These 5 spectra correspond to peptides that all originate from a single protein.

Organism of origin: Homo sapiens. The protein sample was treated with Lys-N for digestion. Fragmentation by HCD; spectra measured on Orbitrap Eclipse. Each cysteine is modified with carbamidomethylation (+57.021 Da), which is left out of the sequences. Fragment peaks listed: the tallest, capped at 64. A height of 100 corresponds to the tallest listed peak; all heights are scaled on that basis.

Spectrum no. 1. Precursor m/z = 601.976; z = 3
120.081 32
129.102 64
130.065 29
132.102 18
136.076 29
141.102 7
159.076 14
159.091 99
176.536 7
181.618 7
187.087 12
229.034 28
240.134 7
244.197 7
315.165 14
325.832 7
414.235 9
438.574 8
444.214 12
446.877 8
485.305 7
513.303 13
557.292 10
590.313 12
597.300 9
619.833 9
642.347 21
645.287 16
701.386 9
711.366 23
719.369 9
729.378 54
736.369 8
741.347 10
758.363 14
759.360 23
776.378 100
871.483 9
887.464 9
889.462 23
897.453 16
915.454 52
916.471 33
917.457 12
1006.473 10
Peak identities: y1 132.102; W immonium 159.091; b3 315.165; b4 414.235; y4-H2O 444.214; a5 485.305; b5 513.303; y5 590.313; b6 642.347; a7 701.386; b7-H2O 711.366; b7 729.378; b13(2+) 736.369; y7-H2O 758.363; y7-NH3 759.360; y7 776.378; a8 887.464; y8 889.462; b8-H2O 897.453; b8 915.454
Peptide: KADVVESWIGEKENSL 0.99

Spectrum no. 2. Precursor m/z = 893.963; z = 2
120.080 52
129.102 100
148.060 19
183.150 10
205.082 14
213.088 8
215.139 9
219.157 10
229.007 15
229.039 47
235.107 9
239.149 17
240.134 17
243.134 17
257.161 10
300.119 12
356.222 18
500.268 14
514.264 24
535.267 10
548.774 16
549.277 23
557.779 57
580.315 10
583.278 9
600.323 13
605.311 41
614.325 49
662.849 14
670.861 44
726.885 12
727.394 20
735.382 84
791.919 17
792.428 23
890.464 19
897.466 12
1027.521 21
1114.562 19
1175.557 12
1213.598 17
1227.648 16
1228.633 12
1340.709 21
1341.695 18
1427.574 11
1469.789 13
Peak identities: y1 148.060; y2 205.082; int. EL-CO 215.139; b2-H2O 239.149; b2-NH3 240.134; int. EL 243.134; b2 257.161; b3 356.222; b8(2+) 514.264; b9-H2O(2+) 548.774; b9-NH3(2+) 549.277; b9(2+) 557.779; b10-H2O(2+) 605.311; b5 614.325; b11(2+) 670.861; b12-NH3(2+) 726.885; b6 727.394; b12(2+) 735.382; b13(2+) 791.919; b7 890.464; y8 897.466; b8 1027.521; b9 1114.562; b10 1227.648; b11 1340.709; b12 1469.789
Peptide: KQVEELYHSLLELGE 0.99

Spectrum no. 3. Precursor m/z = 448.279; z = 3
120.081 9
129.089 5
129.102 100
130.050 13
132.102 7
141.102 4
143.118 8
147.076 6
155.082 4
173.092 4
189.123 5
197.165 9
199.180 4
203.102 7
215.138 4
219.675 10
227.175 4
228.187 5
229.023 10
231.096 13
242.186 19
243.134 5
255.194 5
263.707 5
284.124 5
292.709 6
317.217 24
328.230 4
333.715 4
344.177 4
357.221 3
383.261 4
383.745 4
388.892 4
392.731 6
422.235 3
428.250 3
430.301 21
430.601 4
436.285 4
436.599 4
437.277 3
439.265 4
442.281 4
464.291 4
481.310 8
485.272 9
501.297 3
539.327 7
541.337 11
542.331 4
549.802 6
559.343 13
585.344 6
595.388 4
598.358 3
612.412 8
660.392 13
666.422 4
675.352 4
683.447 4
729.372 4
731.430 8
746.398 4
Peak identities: b2(2+) 129.102; y1 132.102; int. AT-H2O 155.082; int. AT 173.092; y2 189.123; int. LL-CO 199.180; int. TE-CO 203.102; int. LE-CO 215.138; int. LL 227.175; int. TE 231.096; b4(2+) 242.186; int. LE 243.134; y3 317.217; b6-NH3(2+) 333.715; b7-H2O(2+) 383.745; int. ELKG 428.250; y4 430.301; parent-H2O(3+) 442.281; y5-H2O 541.337; y5 559.343; b5 612.412; y6 660.392; b6-NH3 666.422; b6 683.447; y7 731.430
Peptide: KKLLEATELKGI 0.99

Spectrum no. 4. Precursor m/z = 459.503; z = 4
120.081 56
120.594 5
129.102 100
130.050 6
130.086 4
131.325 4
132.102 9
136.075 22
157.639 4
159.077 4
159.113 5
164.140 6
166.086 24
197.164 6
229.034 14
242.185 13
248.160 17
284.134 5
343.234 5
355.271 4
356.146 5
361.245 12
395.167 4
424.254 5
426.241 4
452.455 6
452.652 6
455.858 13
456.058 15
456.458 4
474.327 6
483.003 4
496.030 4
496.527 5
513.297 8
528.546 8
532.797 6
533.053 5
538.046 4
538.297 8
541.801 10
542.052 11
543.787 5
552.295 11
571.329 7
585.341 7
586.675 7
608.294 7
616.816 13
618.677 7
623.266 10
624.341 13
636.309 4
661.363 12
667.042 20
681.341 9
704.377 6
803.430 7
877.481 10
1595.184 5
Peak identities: b2 242.185; y2 248.160; y3-H2O 343.234; b3 355.271; y3 361.245; y4 474.327; b9-NH3(2+) 543.787; b9(2+) 552.295; b10(2+) 616.816; b11(2+) 681.341; b7 877.481
Peptide: KLIQEQHPEEELIKT 0.99

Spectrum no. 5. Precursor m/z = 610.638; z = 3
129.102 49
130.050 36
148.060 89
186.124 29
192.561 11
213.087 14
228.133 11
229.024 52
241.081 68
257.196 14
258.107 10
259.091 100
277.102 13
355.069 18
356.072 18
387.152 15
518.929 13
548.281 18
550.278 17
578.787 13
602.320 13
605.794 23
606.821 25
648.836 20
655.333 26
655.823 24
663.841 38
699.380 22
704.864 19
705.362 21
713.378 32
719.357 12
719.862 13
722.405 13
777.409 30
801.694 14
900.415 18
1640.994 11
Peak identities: b2(2+) 129.102; y1-H2O 130.050; y1 148.060; int. IN 228.133; b2 257.196; int. QE 258.107; y2-H2O 259.091; y2 277.102; y3-H2O 387.152; b9(2+) 550.278; b10(2+) 606.821; b11-NH3(2+) 655.333; b11(2+) 663.841; b12-NH3(2+) 704.864; b12-NH3(2+)+i 705.362; b12(2+) 713.378; b13(2+) 777.409; b7 900.415
Peptide: KKHEDFDKAINVQEE 0.99

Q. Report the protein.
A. Spectrin alpha chain, non-erythrocytic 1 (SPTAN1, Q13813).